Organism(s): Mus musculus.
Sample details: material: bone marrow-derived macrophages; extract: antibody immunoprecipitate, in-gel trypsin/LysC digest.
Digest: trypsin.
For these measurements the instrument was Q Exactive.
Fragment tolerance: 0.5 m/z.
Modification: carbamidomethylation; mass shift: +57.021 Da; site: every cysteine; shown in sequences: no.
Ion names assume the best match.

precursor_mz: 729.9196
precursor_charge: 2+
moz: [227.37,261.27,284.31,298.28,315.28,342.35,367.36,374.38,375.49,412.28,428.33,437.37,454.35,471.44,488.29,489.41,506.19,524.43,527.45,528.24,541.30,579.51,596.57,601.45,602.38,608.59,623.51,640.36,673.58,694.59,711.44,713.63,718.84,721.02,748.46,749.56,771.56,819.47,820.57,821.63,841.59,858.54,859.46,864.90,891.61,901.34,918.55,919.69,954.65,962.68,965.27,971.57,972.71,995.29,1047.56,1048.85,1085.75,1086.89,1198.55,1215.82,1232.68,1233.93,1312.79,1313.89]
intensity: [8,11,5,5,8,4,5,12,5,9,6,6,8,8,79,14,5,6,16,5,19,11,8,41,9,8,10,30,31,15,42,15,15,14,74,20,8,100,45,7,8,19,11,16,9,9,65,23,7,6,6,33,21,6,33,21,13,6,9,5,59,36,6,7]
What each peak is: y(3) +APK = 315.28, y(5) +PE = 541.30, y(6) +V = 640.36, b(8) = 819.47, b(9) +V = 918.55, y(3)-NH3 = 298.28, b(5)-NH3 = 506.19, b(12)-NH3 = 1198.55, p-H2O²⁺ = 721.02, b(8) iso1 = 820.57, b(9) iso1 = 919.69
Interpretation: KPEAPPAKVPEAPK (85%)
Chemical formula: C67H111N17O19
Explained intensity: 27%
Bond coverage: 3 of 13